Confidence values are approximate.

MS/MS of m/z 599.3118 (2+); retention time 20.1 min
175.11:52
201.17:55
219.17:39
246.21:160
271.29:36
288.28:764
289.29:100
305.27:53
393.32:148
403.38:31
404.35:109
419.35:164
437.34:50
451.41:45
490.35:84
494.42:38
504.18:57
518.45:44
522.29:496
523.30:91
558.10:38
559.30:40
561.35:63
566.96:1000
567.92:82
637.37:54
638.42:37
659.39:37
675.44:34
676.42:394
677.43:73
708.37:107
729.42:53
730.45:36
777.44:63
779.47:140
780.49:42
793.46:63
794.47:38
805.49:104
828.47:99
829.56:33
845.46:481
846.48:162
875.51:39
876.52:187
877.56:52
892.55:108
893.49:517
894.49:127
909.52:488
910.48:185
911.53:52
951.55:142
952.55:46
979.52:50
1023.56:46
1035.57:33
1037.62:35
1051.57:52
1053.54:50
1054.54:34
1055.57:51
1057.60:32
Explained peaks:
175.11  y1
393.32  y3
522.29  y4
637.37  y5
708.37  y6
779.47  y7
419.35  b1
490.35  b2
561.35  b3
676.42  b4
805.49  b5
876.52  b6
1023.56  b7
305.27  y2-NH3
659.39  b4-NH3
777.44  a5
523.30  y4 13C
677.43  b4 13C
780.49  y7 13C
877.56  b6 13C
Call: [iTRAQ8plex]-NAADEAFR
Certainty: 0.99
Other contenders: none found
Calculated monoisotopic mass: 1196.6093 Da
Mass error: -0.2 ppm
Bonds covered: 7 of 7
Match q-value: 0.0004
Measured neutral mass: 1196.609 Da

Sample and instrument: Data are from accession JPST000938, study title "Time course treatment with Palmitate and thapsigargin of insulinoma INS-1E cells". The sample material stems from Rattus rattus. The sample: material: INS-1E insulinoma cells; strain: INS-1E. Peptides were produced with trypsin as the protease. The spectra come from LTQ Orbitrap Velos, and fragmentation was by CID. Fragments were measured at unit resolution, so match them within 0.5 m/z.